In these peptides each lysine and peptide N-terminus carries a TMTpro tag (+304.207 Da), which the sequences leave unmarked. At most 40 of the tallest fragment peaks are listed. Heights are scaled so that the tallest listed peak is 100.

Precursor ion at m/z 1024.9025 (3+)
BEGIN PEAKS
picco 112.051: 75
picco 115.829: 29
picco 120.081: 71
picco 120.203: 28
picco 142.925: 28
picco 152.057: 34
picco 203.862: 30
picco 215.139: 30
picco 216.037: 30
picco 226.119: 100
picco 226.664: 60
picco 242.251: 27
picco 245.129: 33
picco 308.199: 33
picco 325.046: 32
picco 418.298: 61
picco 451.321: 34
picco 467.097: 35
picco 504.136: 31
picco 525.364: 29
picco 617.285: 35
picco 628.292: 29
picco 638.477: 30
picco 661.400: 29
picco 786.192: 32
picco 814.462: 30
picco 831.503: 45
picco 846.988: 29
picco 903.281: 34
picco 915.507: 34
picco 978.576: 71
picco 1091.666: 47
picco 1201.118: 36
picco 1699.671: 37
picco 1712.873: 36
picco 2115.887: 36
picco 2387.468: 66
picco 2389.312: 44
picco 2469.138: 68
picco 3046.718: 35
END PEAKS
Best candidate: IWGLGFLPQVSTDLTPQTFSEK - strong
Mods: only the fixed ones; Formula: C131[13C]14H224N28[15N]4O40; Calculated mass: 3071.6829 Da; Error: +0.9 ppm; Residues the ladder does not order: W2-G3, L4-G5, P8-Q17, F19-E21
Ions assigned:
BEGIN PEAKS
picco 112.051: 75 ?
picco 115.829: 29 ?
picco 120.081: 71 imm F
picco 120.203: 28 ?
picco 142.925: 28 ?
picco 152.057: 34 ?
picco 203.862: 30 ?
picco 215.139: 30 ?
picco 216.037: 30 ?
picco 226.119: 100 ?
picco 226.664: 60 ?
picco 242.251: 27 ?
picco 245.129: 33 ?
picco 308.199: 33 ?
picco 325.046: 32 ?
picco 418.298: 61 b(1)
picco 451.321: 34 y(1)
picco 467.097: 35 ?
picco 504.136: 31 ?
picco 525.364: 29 ?
picco 617.285: 35 ?
picco 628.292: 29 int(PQVSTD)
picco 638.477: 30 ?
picco 661.400: 29 b(3)
picco 786.192: 32 ?
picco 814.462: 30 y(4)
picco 831.503: 45 b(5)
picco 846.988: 29 ?
picco 903.281: 34 ?
picco 915.507: 34 y(5)
picco 978.576: 71 b(6)
picco 1091.666: 47 b(7)
picco 1201.118: 36 ?
picco 1699.671: 37 ?
picco 1712.873: 36 ?
picco 2115.887: 36 ?
picco 2387.468: 66 ?
picco 2389.312: 44 ?
picco 2469.138: 68 ?
picco 3046.718: 35 ?
END PEAKS

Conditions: The biological source of the sample is Homo sapiens. Protein digestion was performed with trypsin. Mass spectrometer: Orbitrap Exploris 480. Fragmentation method: HCD.